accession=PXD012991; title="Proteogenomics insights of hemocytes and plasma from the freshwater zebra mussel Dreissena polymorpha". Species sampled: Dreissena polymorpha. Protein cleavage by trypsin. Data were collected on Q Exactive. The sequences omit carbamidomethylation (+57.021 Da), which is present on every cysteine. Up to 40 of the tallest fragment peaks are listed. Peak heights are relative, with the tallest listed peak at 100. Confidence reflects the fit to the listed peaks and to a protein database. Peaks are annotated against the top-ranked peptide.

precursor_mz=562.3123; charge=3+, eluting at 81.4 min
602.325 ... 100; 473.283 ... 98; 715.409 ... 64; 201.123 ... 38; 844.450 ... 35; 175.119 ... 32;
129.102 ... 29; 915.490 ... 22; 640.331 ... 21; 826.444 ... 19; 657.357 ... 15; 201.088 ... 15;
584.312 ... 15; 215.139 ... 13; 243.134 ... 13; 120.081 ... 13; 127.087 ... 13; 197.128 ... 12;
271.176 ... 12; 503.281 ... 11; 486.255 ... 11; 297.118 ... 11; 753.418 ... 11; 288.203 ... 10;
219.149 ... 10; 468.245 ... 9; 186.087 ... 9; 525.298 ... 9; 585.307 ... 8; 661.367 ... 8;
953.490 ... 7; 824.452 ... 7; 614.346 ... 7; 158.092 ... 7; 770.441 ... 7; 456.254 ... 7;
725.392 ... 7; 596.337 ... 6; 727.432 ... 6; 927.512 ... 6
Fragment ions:
  175.119 y1 +R
  288.203 y2 +L
  473.283 y4 +GQ
  602.325 y5 +E
  715.409 y6 +L
  844.450 y7 +E
  915.490 y8 +A
  486.255 b4
  657.357 b5 +K[+43.0058]
  770.441 b6 +L
  158.092 y1-NH3
  271.176 y2-NH3
  456.254 y4-NH3
  584.312 y5-H2O
  826.444 y7-H2O
  468.245 b4-H2O
  640.331 b5-NH3
  753.418 b6-NH3
  824.452 b7-NH3
  953.490 b8-NH3
  201.123 a2
  186.087 int. GQ
  201.088 int. AE
  215.139 int. EL-CO
  243.134 int. EL
Peptide call: DLKEK[+43.0058]LAELEGQLR
How sure: probable, 90%
Alternative assignments: none
Mods: carbamylation on K5 | Molecular formula: C72H125N21O25 | Calculated mass: 1683.9155 Da | Explained intensity: 79% | Backbone bonds with an ion: 9 of 13 | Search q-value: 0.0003 | Protein's organism: Dreissena polymorpha | Observed mass: 1683.915 Da